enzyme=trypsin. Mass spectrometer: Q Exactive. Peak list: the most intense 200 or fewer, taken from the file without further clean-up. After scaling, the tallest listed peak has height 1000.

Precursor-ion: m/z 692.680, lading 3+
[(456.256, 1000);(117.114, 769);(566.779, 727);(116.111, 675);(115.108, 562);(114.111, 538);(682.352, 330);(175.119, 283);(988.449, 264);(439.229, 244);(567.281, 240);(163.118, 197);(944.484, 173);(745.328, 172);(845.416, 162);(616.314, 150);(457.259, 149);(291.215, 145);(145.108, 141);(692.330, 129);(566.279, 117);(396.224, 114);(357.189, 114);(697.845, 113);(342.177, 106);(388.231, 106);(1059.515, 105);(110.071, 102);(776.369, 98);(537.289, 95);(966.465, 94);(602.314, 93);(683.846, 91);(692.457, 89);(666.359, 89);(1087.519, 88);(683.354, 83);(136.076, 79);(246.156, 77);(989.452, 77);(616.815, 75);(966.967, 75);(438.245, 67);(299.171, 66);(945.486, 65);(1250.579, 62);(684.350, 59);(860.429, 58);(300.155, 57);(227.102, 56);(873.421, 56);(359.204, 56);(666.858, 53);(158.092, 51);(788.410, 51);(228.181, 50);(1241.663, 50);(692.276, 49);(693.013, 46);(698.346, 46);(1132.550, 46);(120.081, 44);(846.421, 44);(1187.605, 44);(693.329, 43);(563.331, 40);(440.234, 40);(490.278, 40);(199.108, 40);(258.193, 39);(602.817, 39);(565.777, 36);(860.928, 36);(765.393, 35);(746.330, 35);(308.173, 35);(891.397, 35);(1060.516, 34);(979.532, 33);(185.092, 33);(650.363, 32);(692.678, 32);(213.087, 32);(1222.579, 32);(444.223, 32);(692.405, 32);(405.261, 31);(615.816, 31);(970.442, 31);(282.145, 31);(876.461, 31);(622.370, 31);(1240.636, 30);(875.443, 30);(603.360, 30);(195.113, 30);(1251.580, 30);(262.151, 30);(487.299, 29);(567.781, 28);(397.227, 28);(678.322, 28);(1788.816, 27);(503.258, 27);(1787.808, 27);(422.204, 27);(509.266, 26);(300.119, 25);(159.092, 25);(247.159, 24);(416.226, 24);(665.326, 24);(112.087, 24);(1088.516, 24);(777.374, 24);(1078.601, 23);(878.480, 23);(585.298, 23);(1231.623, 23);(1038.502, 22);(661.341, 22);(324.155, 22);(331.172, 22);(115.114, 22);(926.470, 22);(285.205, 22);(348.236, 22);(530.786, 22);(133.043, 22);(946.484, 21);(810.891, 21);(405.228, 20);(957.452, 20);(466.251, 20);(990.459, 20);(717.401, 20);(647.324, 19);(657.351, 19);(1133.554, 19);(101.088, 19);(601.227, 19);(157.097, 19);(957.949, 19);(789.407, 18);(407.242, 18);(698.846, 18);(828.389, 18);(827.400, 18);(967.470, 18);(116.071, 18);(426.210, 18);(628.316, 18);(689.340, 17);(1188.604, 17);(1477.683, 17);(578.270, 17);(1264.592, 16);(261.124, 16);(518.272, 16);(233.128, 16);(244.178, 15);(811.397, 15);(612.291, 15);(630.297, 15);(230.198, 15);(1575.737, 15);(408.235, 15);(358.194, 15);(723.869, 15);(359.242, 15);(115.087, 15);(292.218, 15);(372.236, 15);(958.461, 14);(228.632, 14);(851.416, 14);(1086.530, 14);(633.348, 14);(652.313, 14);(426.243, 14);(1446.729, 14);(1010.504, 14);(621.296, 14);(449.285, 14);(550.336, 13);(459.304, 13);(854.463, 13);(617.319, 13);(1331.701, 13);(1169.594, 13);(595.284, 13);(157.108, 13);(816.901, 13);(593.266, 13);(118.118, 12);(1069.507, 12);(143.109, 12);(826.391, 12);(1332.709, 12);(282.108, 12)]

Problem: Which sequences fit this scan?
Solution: (itraq4)-PDSWDK(itraq4)DVYPEPPSR
ID confidence: very strong
Other possibilities: none

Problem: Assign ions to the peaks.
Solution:
ion	m/z
immonium R-NH3	112.087
reporter ion	114.111
reporter ion	115.108
reporter ion	115.114
reporter ion	116.111
reporter ion	117.114
reporter ion 13C	118.118
immonium Y	136.076
intact tag	145.108
int. PS-CO	157.097
y1-H2O	157.108
y1-NH3	158.092
immonium W	159.092
y1	175.119
int. PS	185.092
int. PP	195.113
int. PE-CO	199.108
int. PE	227.102
y4++	228.632
int. YP-CO	233.128
int. YP	261.124
y2	262.151
int. PPS	282.145
int. PEP	324.155
y3-NH3	342.177
b2	357.189
b2 13C	358.194
y3	359.204
int. DK(itraq4)	388.231
a3	416.226
b3-H2O	426.210
y4-H2O	438.245
y4-NH3	439.229
y4-NH3 13C	440.234
b3	444.223
y4	456.256
y4 13C	457.259
int. K(itraq4)DV	487.299
int. DK(itraq4)D	503.258
b6++	509.266
b7++	566.779
b7++ 13C	567.281
b7++ 13C2	567.781
y5	585.298
b4-H2O	612.291
b8++	616.314
b8++ 13C	616.815
b8++ 13C2	617.319
b4	630.297
int. K(itraq4)DVY	650.363
y10-H2O++	657.351
int. SWDK(itraq4)	661.341
y6-NH3	665.326
y10++	666.359
y10++ 13C	666.858
y6	682.352
y6 13C	683.354
int. WDK(itraq4)D	689.340
precursor+++	692.678
precursor+++ 13C	693.013
b9++	697.845
b9++ 13C	698.346
b9++ 13C2	698.846
y11++	723.869
b5	745.328
b5 13C	746.330
b11++	810.891
b11++ 13C	811.397
y7-H2O	827.400
y7-NH3	828.389
y7	845.416
y7 13C	846.421
y13-H2O++	851.416
y13++	860.429
y13++ 13C	860.928
y8-H2O	926.470
y8	944.484
y8 13C	945.486
y8 13C2	946.484
y9	1059.515
y9 13C	1060.516
b7	1132.550
b7 13C	1133.554
b8	1231.623
y10	1331.701
y10 13C	1332.709
y11	1446.729

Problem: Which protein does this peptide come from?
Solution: NADH dehydrogenase [ubiquinone] 1 beta subcomplex subunit 10 (Ndufb10, Q9DCS9), residues 2 to 16.